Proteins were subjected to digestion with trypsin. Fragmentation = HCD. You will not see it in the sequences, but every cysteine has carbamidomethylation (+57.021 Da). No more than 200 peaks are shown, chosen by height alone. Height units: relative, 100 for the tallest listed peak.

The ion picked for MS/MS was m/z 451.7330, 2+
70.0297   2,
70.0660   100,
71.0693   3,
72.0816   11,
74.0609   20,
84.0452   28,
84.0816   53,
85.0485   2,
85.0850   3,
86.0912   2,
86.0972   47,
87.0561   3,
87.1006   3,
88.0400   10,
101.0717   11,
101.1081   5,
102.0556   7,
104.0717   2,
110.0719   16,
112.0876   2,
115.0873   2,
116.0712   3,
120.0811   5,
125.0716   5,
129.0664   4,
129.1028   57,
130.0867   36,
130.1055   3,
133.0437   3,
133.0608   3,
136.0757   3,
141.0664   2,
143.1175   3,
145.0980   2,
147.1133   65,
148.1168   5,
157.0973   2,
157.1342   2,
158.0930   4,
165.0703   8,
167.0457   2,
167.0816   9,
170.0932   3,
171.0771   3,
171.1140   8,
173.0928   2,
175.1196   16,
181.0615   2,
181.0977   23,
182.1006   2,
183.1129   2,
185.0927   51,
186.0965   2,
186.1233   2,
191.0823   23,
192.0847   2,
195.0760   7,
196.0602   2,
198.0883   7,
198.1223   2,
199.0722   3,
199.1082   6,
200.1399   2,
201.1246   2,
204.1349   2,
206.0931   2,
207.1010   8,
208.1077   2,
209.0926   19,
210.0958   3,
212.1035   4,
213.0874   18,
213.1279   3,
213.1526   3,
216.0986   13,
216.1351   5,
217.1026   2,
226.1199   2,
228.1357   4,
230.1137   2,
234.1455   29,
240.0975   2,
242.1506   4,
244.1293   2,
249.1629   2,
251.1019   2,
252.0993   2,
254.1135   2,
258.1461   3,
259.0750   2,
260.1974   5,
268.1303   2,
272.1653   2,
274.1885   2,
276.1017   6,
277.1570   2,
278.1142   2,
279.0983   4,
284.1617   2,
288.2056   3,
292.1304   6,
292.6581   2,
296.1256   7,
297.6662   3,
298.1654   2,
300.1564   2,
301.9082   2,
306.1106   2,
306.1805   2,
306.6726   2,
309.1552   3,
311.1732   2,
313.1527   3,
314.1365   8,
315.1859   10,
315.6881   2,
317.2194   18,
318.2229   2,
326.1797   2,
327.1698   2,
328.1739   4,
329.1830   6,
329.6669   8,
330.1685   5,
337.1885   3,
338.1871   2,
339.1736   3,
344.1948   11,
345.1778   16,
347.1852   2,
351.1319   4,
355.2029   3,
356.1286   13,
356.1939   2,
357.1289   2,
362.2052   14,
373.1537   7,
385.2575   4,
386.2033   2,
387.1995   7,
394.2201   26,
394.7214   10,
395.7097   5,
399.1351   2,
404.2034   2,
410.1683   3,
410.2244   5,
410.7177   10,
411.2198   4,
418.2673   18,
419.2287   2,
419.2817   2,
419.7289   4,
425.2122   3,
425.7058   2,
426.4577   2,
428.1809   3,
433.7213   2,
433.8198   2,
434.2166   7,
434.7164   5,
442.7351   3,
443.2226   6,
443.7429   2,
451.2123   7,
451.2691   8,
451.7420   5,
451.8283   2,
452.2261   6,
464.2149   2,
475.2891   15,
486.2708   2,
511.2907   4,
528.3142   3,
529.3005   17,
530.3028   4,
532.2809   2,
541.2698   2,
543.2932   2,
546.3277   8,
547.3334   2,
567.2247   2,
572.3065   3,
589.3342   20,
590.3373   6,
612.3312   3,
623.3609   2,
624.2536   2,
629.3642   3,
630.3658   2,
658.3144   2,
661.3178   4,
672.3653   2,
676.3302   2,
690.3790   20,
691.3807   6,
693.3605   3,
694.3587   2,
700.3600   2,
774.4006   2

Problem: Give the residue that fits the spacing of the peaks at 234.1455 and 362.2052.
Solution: The difference is 128.0597, which corresponds to glutamine (Q), residue mass 128.0586.

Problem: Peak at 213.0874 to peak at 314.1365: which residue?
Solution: The observed gap, 101.0491, agrees with the residue mass of threonine (T), 101.0477.

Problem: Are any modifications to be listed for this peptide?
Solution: No, nothing to report.

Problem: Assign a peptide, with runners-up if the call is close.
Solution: DPTNIQSK (99%)

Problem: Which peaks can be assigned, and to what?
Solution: 70.0660 immonium P, 71.0693 immonium P isotope, 74.0609 immonium T, 84.0452 immonium Q-NH3, 84.0816 immonium K-NH3, 85.0485 immonium Q-NH3 isotope, 85.0850 immonium K-NH3 isotope, 86.0972 immonium L/I, 87.0561 immonium N, 87.1006 immonium L/I isotope, 88.0400 a1, 101.0717 immonium Q, 101.1081 immonium K, 129.1028 y1-H2O, 130.0867 y1-NH3, 130.1055 y1-H2O isotope, 147.1133 y1, 148.1168 y1 isotope, 171.1140 internal-PT-CO, 181.0977 internal-PT-H2O, 182.1006 internal-PT-H2O isotope, 185.0927 a2, 186.0965 a2 isotope, 195.0760 b2-H2O, 198.0883 internal-TN-H2O, 199.1082 internal-PT, 200.1399 internal-NI-CO, 213.0874 b2, 216.0986 internal-TN, 216.1351 y2-H2O, 217.1026 internal-TN isotope, 228.1357 internal-NI, 234.1455 y2, 242.1506 internal-IQ, 296.1256 b3-H2O, 311.1732 internal-TNI-H2O, 313.1527 internal-PTN, 314.1365 b3, 329.1830 internal-TNI, 344.1948 y3-H2O, 345.1778 y3-NH3, 356.1939 internal-NIQ, 362.2052 y3, 394.2201 y7(2+), 394.7214 y7(2+) isotope, 410.1683 b4-H2O, 428.1809 b4, 443.2226 precursor-NH3(2+), 475.2891 y4, 572.3065 y5-NH3, 589.3342 y5, 590.3373 y5 isotope, 672.3653 y6-H2O, 690.3790 y6, 691.3807 y6 isotope

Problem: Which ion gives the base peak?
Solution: The ion immonium P accounts for m/z 70.0660: the immonium ion of proline.

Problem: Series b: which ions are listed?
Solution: b2, b3 and b4.

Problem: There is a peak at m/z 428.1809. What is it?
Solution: The annotation at m/z 428.1809 is b4, which stands for the first 4 residues (DPTN), charge 1+.

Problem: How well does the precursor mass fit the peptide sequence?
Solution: Calculated m/z: 451.7325; error: +1.0 ppm.